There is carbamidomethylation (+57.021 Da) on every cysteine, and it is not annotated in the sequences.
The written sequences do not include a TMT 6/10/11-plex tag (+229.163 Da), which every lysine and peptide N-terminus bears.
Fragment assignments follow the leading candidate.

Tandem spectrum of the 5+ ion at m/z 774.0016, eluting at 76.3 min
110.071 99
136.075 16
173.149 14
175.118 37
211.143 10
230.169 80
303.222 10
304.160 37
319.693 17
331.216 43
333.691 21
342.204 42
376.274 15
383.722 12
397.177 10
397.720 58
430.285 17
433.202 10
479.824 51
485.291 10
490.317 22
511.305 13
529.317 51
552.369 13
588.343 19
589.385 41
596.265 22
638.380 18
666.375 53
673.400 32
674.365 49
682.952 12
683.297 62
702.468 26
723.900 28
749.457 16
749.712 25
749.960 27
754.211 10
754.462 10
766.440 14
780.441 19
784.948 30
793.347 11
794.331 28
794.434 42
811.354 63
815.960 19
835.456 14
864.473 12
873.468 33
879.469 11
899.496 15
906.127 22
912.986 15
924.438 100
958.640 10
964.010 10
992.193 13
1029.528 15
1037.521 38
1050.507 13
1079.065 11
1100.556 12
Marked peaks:
m/z 110.071: H immonium
m/z 136.075: Y immonium
m/z 175.118: y1
m/z 211.143: int(PL)
m/z 230.169: tag ion
m/z 303.222: a1
m/z 304.160: y2
m/z 331.216: b1
m/z 333.691: b4(2+)
m/z 397.177: y6-H2O(2+)
m/z 397.720: b5(2+)
m/z 433.202: y3
m/z 511.305: b3-H2O
m/z 529.317: b3
m/z 552.369: int(PPK)
m/z 596.265: y4
m/z 638.380: a4
m/z 666.375: b4
m/z 673.400: b8(2+)
m/z 683.297: y5
m/z 766.440: a5
m/z 784.948: b11-H3PO4(2+)
m/z 793.347: y6-H2O
m/z 794.331: y6-NH3
m/z 794.434: b5
m/z 811.354: y6
m/z 873.468: b6-H2O
m/z 906.127: b21(3+)
m/z 924.438: y7
m/z 1037.521: y8
m/z 1100.556: y19(2+)
Possible identities:
- TPTHQPPKPGS(+79.97)PGRPACPLSNLLLQSYEER (confident)
Modified residues: phosphorylation on S11; Chemical formula: C161[13C]8H272N45[15N]2O52PS; Error: -0.9 ppm; Share of listed intensity explained: 63%

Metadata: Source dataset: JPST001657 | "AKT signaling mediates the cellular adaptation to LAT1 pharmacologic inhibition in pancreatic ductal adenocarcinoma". Material from Homo sapiens was analysed. Digest: trypsin. Acquisition instrument: Q Exactive.